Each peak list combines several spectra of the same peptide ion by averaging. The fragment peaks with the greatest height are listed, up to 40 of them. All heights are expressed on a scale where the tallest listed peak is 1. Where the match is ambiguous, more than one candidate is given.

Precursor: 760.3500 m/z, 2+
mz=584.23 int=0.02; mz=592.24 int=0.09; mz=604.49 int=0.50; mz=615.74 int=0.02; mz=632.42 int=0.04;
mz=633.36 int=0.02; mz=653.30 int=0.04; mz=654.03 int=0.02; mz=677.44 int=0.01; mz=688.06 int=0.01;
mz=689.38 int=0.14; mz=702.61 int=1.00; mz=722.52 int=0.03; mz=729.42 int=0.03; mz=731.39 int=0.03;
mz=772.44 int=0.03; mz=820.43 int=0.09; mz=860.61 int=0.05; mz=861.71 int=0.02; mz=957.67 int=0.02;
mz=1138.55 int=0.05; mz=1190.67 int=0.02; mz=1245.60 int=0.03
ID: ITS(ph)YDDIELDKK
Confidence in the match: very likely, 95%
Modifications: phosphorylation on S3
Calculated mass: 1518.6855 Da
Matched intensity: 35%
Backbone bonds with an ion: 5 of 11
Stretches of unproven order: I1-T2, Y4-D5, D6-I7, E8-D10
What each peak is: 604.49: y10-H3PO4^2, 632.42: y5, 633.36: y5 13C, 653.30: y10^2, 677.44: b6-H3PO4, 860.61: y7, 861.71: y7 13C, 957.67: y8-H2O, 1138.55: y9, 1245.60: b10

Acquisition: The biological source of the sample is Plasmodium falciparum. Fragmentation was done with CID. MS2 resolution: low (0.5 m/z tolerance).